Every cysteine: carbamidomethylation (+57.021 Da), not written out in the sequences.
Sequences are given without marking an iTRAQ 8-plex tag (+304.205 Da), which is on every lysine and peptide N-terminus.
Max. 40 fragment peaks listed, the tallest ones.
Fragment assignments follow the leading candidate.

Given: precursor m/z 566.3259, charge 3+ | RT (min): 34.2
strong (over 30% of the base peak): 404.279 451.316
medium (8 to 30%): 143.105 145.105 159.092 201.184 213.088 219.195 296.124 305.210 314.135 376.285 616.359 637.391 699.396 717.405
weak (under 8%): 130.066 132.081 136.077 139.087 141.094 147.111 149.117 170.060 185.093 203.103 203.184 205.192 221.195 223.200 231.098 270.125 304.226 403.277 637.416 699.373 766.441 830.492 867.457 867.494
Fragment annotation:
451.316  y1
637.391  y2
766.441  y3
867.494  y4
404.279  b1
616.359  b3
717.405  b4
830.492  b5
699.396  b4-18
376.285  a1
185.093  int. PD-28
203.103  int. TE-28
213.088  int. PD
231.098  int. TE
296.124  int. PDT-18
314.135  int. PDT
159.092  imm. W
305.210  tag ion
Interpretation: VPDTITEWK
Posterior probability: 99%
Chemical formula: C64[13C]14H125N17[15N]2O22
Calculated monoisotopic mass: 1695.9657 Da
Precursor mass error: -5.8 ppm
Share of listed intensity explained: 70%
Bond coverage: 7 of 8
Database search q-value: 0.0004
Order taken from the database: P2-D3

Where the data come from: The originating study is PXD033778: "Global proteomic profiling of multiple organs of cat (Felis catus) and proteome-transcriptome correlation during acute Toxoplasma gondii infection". The sample was taken from Felis catus. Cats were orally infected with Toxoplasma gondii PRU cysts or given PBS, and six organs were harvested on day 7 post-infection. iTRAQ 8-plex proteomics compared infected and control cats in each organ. Tissue lysed in urea/thiourea, trypsin digestion, 8-plex iTRAQ labelling, SCX into 20 fractions, nanoLC on C18, TripleTOF 5600 data-dependent acquisition. The sample: time: 7 days post-infection. Digestion of the proteins employed trypsin. Measurements were performed with TripleTOF 5600 as the instrument.